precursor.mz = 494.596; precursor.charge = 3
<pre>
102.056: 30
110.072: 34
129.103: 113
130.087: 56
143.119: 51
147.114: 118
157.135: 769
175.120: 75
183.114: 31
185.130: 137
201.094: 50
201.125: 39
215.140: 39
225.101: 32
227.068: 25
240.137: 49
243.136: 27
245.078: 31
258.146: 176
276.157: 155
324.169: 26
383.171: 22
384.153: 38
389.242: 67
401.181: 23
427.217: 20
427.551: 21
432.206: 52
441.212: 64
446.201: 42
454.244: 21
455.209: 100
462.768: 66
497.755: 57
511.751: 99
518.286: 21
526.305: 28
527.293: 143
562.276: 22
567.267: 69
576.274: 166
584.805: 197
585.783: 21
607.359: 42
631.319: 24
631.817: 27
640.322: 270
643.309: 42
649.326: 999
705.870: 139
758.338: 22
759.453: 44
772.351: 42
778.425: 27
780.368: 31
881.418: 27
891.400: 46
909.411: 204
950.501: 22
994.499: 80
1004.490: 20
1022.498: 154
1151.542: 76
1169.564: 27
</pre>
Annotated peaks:
147.114: y1 +K
276.157: y2 +E
389.242: y3 +I
526.305: y4 +H
462.768: y7^2 +LRE
527.293: y8^2 +E
584.805: y9^2 +D
649.326: y10^2 +E
705.870: y11^2 +I
185.130: b2 +AI
129.103: y1-H2O
130.087: y1-NH3
258.146: y2-H2O
518.286: y8-H2O^2
640.322: y10-H2O^2
157.135: a2
215.140: internal IE-CO
227.068: internal ED-H2O
243.136: internal IE
245.078: internal ED
102.056: Imm-E
110.072: Imm-H
Match: AIEDELREHIEK
Reliability: almost certain, 99%
Molecular formula: C63H104N18O23; Calculated monoisotopic mass: 1480.7522 Da; Share of listed intensity explained: 63%; Bonds covered: 9 of 11; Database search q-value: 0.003; Termini: one end was not made by the enzyme

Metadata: The sample: run type: standard; material: synthetic tryptic peptide pool. Note that the data were acquired on Orbitrap Fusion ETD with HCD fragmentation. Origin: chemical peptide synthesis.